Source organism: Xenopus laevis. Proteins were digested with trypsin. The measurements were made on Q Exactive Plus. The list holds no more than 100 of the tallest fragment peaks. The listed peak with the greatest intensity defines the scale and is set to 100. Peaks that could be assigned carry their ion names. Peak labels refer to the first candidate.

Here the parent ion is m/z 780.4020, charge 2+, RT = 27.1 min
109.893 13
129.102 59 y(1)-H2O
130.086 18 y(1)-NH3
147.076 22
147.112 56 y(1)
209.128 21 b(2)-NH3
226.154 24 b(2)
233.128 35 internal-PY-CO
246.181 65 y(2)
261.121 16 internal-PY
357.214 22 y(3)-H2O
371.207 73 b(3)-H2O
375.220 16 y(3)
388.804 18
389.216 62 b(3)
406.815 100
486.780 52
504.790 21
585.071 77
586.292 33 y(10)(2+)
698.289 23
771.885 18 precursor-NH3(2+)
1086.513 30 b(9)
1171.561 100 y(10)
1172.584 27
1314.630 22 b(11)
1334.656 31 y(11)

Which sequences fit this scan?
1) KPYPEDENLVEVK [0.99]

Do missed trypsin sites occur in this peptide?
No site was missed.